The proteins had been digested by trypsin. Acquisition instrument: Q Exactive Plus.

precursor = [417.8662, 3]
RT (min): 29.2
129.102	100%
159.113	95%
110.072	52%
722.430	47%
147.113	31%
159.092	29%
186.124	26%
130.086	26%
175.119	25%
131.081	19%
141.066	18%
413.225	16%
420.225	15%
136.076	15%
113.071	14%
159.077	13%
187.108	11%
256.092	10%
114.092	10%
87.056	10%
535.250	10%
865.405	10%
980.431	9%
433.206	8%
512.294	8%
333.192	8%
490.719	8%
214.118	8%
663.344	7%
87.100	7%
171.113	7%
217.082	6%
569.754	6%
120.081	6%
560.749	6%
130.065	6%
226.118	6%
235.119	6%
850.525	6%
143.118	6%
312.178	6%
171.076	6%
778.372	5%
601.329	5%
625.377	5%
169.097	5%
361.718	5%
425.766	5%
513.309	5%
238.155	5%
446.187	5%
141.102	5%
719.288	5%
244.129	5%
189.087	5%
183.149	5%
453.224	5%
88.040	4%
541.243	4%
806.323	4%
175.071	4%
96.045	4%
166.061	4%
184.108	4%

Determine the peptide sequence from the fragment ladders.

The neutral mass calculated from the precursor m/z 417.8662 and charge 3+ is 1250.577 Da.

y fragments, read from the C-terminus, starting with one water and one proton (19.018):
y1 147.113: +128.095 = K
y2 333.192: +186.079 = W
y3 420.225: +87.033 = S
y4 535.250: +115.025 = D
y5 663.344: +128.094 = K
y6 778.372: +115.028 = D
y7 865.405: +87.033 = S
y8 980.431: +115.026 = D
MH+ - last y ion: 271.15 = a gap that this step does not resolve

From these steps alone: [gap 271.15]DSDKDSWK.

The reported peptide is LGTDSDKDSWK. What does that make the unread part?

- LGT: calculated 271.153, observed 271.15
Peptide mass: 1250.578 Da (calculated).

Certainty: secure
Fragment annotation: 129.10 = y1-H2O, 147.11 = y1, 159.09 = imm W, 130.09 = y1-NH3, 420.23 = y3, 535.25 = y4, 865.41 = y7, 980.43 = y8, 433.21 = y7 2+, 333.19 = y2, 490.72 = y8 2+, 663.34 = y5, 171.11 = b2, 569.75 = y10 2+, 560.75 = y10-H2O 2+, 143.12 = a2, 778.37 = y6, 446.19 = int(DSDK), 88.04 = imm D, 541.24 = y9 2+